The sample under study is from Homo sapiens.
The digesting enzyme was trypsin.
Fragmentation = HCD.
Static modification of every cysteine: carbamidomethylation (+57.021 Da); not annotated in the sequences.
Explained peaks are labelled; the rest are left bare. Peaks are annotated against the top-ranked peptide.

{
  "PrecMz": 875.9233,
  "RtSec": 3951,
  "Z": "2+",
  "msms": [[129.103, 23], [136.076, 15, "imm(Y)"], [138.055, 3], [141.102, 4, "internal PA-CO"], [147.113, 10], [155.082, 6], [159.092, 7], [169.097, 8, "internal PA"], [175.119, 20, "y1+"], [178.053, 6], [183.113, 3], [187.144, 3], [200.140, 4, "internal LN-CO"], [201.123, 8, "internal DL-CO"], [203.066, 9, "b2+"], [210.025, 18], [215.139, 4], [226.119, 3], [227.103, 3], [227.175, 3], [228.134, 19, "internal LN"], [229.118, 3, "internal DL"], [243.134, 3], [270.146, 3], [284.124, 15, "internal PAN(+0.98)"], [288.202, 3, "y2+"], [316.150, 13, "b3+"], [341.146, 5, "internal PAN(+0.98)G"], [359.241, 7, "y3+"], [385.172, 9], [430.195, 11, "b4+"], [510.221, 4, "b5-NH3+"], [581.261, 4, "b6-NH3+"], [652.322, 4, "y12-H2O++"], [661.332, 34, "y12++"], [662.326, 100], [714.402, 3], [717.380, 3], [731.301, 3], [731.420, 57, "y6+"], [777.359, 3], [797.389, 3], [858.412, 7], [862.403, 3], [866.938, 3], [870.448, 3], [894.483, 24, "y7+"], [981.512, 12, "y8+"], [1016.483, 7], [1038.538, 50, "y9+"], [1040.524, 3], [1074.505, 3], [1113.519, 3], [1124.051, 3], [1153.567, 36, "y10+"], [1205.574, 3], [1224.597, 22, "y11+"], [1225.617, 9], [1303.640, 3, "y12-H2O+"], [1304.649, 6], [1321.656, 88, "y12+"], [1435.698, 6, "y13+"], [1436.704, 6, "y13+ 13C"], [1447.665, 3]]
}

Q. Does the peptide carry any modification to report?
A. Yes. What should be reported: deamidation on N7.

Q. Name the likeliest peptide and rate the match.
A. SDLNPAN(+0.98)GSYPFQALR - 0.99

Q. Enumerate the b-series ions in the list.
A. b2, b3 and b4.